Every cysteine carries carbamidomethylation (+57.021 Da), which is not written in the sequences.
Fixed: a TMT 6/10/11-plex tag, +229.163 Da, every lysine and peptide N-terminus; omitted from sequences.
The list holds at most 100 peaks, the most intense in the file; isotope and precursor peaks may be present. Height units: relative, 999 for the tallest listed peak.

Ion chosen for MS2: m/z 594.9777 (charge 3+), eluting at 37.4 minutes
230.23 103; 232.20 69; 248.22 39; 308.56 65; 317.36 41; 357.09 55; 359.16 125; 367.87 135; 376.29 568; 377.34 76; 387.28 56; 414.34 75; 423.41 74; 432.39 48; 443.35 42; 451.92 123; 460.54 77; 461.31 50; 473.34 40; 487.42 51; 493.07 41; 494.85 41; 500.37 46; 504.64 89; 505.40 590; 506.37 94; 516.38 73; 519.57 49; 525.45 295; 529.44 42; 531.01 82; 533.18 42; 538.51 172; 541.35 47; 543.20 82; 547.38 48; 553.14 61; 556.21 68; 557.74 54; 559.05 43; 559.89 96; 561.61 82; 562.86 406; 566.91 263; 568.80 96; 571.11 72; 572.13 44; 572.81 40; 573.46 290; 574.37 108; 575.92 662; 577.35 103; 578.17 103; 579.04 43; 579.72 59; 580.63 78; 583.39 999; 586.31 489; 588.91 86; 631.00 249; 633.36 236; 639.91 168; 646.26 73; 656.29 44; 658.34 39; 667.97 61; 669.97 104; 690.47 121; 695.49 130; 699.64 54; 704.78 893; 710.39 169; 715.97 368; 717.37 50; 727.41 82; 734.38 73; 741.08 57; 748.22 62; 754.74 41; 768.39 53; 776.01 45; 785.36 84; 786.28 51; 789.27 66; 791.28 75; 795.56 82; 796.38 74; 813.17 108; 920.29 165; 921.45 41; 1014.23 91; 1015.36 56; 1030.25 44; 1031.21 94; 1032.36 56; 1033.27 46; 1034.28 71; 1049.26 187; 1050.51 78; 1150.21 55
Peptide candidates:
  MVTETEETQEK	99%
PTMs: only the fixed ones; Elemental formula: C69[13C]8H129N15[15N]2O28S; Monoisotopic mass: 1781.9123 Da; Mass error: -0.6 ppm; Share of listed intensity explained: 40%; Cleavages seen: 7 of 10; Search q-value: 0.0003; From protein: Splicing regulator SDE2 (SDE2, Q6IQ49); Species: Homo sapiens; Observed mass: 1781.911 Da; Order taken from the database: M1-E4
Marked peaks: y4 2+ 367.87, y1 376.29, y1 M+1 377.34, b6-H2O 2+ 451.92, y2 505.40, y2 M+1 506.37, b7 2+ 525.45, y7-H2O 2+ 538.51, y7 2+ 547.38, b8-H2O 2+ 566.91, b8 2+ 575.92, b9-H2O 2+ 631.00, y3 633.36, b9 2+ 639.91, b4 690.47, b10-H2O 2+ 695.49, b10 2+ 704.78, y4 734.38, b5 791.28, b6 920.29, b6 M+1 921.45

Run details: Derived from Homo sapiens. Conditions of this sample: run type: fraction series; material: hiPSC-derived pancreatic endocrine cells and adult pancreatic islets (mixed in TMT pool); extract: basic pH reversed-phase peptide fraction. Digest: trypsin. For these measurements the instrument was Orbitrap Fusion and fragmentation was done by CID. The fragment scans are low resolution (about ±0.5 m/z).